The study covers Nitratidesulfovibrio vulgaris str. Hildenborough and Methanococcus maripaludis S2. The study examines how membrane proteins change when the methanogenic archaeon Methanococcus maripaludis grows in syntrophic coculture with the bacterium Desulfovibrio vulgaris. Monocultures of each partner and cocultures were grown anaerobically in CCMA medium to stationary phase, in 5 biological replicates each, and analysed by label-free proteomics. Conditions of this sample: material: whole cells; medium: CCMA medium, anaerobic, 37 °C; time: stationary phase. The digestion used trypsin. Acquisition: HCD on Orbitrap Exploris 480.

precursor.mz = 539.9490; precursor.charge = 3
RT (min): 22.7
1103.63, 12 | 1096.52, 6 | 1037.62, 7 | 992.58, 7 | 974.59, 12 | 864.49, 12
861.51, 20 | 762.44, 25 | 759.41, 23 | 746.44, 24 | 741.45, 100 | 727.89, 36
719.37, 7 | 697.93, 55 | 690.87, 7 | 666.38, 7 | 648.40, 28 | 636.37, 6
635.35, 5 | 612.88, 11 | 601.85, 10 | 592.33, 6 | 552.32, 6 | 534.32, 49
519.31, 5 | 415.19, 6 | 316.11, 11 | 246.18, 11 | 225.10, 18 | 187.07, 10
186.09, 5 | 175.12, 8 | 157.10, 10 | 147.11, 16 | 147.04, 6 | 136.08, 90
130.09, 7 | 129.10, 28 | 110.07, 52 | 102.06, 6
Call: YGQNYKDINYIVK, 99%
Monoisotopic mass: 1616.8199 Da; Protein match: fructose-bisphosphate aldolase (MMP0293, Q6M0H7); Taxon: Methanococcus maripaludis; Residues whose order the peaks leave open: G2-Q3, N4-Y5, D7-I8, Y10-I11
Assignments:
mz,ion
129.10,y(1)-H2O
130.09,y(1)-NH3
136.08,immonium Y
147.11,y(1)
246.18,y(2)
635.35,y(10)++
636.37,y(5)
690.87,y(11)-NH3++
719.37,y(12)-NH3++
727.89,y(12)++
864.49,y(7)
992.58,y(8)
1096.52,b(9)
Likely also present: VGEEVEIVGIKDTTK, 3+, precursor 539.63. Ions: b(2) 157.10, b(4) 415.19, y(5) 592.33, y(7) 762.44, y(8) 861.51, y(9) 974.59, y(10) 1103.63